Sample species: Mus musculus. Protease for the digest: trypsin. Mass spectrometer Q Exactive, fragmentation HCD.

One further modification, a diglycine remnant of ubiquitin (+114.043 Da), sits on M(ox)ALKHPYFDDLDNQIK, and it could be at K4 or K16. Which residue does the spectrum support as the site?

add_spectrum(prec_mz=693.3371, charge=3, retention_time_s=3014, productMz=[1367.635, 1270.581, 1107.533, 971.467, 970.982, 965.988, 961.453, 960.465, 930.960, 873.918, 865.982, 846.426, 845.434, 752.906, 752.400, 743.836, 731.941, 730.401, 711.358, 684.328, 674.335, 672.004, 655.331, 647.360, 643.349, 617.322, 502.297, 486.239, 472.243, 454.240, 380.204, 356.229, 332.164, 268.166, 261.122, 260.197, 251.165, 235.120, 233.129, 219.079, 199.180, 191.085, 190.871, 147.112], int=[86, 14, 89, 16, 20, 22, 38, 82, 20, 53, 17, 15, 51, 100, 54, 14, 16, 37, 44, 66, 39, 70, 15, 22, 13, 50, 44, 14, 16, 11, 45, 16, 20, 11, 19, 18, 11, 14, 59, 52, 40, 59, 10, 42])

The site is K4: M(ox)ALK(gg)HPYFDDLDNQIK. The observation of y11++ at 684.328, y8 at 960.465 and y9 at 1107.533 is consistent with K4 and inconsistent with K16.

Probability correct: 0.99
Peak labels: 147.112 (y1) | 191.085 (a2) | 219.079 (b2) | 233.129 (internal PY-CO) | 235.120 (internal HP) | 260.197 (y2) | 261.122 (internal PY) | 268.166 (b3-CH4SO) | 332.164 (b3) | 356.229 (internal LK(gg)) | 380.204 (internal K(gg)H) | 486.239 (b7++) | 502.297 (y4) | 617.322 (y5) | 647.360 (b5-CH4SO) | 672.004 (precursor-CH4SO+++) | 684.328 (y11++) | 711.358 (b5) | 730.401 (y6) | 845.434 (y7) | 873.918 (y13++) | 960.465 (y8) | 965.988 (y15++) | 971.467 (b7) | 1107.533 (y9) | 1270.581 (y10) | 1367.635 (y11)